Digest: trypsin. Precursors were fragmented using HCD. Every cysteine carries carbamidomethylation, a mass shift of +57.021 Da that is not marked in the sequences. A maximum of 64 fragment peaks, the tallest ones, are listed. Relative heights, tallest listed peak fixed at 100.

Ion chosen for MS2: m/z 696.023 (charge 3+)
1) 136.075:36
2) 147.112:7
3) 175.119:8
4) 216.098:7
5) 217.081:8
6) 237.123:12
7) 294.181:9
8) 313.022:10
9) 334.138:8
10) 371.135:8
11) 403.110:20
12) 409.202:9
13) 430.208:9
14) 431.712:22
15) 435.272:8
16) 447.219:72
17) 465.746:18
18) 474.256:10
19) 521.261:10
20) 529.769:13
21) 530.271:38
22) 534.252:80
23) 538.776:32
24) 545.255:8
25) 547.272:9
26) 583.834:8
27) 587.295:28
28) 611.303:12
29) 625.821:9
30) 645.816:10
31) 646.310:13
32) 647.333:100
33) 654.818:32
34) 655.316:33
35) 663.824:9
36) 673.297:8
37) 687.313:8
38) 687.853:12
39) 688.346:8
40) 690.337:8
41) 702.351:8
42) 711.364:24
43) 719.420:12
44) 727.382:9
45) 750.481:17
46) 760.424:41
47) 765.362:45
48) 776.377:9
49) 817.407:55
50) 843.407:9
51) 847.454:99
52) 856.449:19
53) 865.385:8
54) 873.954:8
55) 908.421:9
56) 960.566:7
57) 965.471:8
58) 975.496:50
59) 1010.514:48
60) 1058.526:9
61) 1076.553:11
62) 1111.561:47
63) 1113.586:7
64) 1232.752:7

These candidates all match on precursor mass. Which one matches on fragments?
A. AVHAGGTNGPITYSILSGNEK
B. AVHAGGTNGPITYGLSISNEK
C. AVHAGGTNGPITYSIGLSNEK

AVHAGGTNGPITYSILSGNEK, listed as A.

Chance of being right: 99%
Annotation:
mz,ion
136.075,Y immonium
147.112,y(1)
216.098,internal TN
431.712,b(10) 2+
447.219,y(4)
529.769,b(12)-H2O 2+
534.252,y(5)
538.776,b(12) 2+
611.303,b(13)-H2O 2+
647.333,y(6)
654.818,b(14)-H2O 2+
655.316,b(14)-NH3 2+
663.824,b(14) 2+
711.364,b(15)-H2O 2+
760.424,y(7)
765.362,b(9)
817.407,y(16)-NH3 2+
847.454,y(8)
975.496,b(11)
1010.514,y(9)
1058.526,b(12)-H2O
1076.553,b(12)
1111.561,y(10)